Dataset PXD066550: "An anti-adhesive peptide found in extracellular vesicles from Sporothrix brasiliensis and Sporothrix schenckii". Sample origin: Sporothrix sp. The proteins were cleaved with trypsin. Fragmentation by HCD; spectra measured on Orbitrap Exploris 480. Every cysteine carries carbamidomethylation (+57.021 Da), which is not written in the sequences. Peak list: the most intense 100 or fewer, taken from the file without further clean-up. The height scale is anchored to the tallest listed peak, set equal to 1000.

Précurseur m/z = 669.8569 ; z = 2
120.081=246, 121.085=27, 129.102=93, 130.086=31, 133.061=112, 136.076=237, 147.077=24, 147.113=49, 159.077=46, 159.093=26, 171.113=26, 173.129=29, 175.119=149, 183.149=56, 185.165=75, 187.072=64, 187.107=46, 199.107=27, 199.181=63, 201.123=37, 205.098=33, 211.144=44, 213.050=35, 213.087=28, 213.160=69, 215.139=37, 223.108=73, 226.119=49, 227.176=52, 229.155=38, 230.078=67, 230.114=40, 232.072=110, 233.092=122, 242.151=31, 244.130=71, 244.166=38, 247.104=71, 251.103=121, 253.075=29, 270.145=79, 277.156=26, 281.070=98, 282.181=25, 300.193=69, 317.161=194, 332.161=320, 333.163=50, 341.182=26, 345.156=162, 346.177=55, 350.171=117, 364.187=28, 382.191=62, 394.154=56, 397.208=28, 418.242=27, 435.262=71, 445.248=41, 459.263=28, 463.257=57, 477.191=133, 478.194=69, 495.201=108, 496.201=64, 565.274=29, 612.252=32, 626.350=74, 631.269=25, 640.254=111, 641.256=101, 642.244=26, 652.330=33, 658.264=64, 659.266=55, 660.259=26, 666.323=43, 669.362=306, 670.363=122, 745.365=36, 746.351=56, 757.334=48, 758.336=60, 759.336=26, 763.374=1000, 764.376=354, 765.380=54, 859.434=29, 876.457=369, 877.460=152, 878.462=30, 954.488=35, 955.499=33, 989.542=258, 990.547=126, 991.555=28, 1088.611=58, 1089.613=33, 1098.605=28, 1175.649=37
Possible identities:
1) YSVILPTFNER [confident, 99%]
Molecular formula: C62H95N15O18; Theoretical neutral mass: 1337.6980 Da; Error: +1.0 ppm; Share of listed intensity explained: 59%; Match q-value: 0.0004; Observed mass: 1337.699 Da; Order taken from the database: F8-E10
Fragment ions:
y1	175.12
y4	565.27
y5	666.32
y6	763.37
y6^2	382.19
y7	876.46
y8	989.54
y9	1088.61
y10	1175.65
b2	251.10
b3	350.17
b4	463.26
y6-H2O	745.37
y6-NH3	746.35
y7-NH3	859.43
b2-H2O	233.09
b3-H2O	332.16
b4-H2O	445.25
a2	223.11
a4	435.26
internal PT-CO	171.11
internal LP-CO	183.15
internal VI-CO	185.17
internal SV	187.11
internal PT	199.11
internal IL-CO	199.18
internal LP	211.14
internal VI	213.16
internal IL	227.18
internal SVI-H2O	282.18
internal SVI	300.19
internal PTF	346.18
internal LPTF	459.26
immonium F	120.08
immonium Y	136.08
immonium F+i	121.09
b3-H2O+i	333.16
y6+i	764.38
y6+2i	765.38
y7+i	877.46
y7+2i	878.46
y8+i	990.55
y8+2i	991.56
y9+i	1089.61